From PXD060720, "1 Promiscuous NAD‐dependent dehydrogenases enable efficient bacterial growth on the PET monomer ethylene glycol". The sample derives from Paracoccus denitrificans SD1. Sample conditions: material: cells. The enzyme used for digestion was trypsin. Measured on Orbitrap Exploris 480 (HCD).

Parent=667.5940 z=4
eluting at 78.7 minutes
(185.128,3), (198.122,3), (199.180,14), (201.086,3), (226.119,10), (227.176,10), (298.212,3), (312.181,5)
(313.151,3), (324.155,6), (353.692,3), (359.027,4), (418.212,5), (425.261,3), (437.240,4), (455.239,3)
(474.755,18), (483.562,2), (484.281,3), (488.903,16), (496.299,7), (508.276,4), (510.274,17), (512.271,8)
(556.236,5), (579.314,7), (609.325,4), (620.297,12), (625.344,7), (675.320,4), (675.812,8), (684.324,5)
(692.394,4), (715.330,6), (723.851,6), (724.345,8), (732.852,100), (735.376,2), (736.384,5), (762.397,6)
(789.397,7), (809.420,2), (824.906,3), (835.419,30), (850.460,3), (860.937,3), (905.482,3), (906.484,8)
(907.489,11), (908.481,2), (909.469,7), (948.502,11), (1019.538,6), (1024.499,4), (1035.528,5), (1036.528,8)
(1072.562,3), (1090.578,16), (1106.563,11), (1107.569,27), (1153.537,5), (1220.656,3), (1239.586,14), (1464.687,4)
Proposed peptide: SPVDLPPELAAIPQSQDFHEALHR (confidence 98%)
Elemental formula: C119H183N33O37; Matched intensity: 65%; Cleavages seen: 16 of 23; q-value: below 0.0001; From protein: Oxidoreductase domain protein (Pden_2957, A1B697); Taxon: Paracoccus denitrificans; Order not shown by the fragments: S1-L5, P7-E8, S15-Q16, H23-R24
Fragment ions: 312.181 y2, 425.261 y3, 496.299 y4, 625.344 y5, 762.397 y6, 909.469 y7, 455.239 y7++, 1024.499 y8, 1239.586 y10, 620.297 y10++, 684.324 y11++, 1464.687 y12, 732.852 y12++, 488.903 y12+++, 789.397 y13++, 824.906 y14++, 512.271 b5, 609.325 b6, 835.419 b8, 948.502 b9, 1019.538 b10, 1090.578 b11, 675.320 y11-H2O++, 675.812 y11-NH3++, 723.851 y12-H2O++, 724.345 y12-NH3++, 1072.562 b11-H2O, 185.128 int. LA, 198.122 int. PQ-CO, 201.086 int. EA, 226.119 int. PQ, 313.151 int. PQS, 324.155 int. PPE, 437.240 int. LPPE, 508.276 int. PPELA, 556.236 int. PQSQD, 579.314 int. PPELAA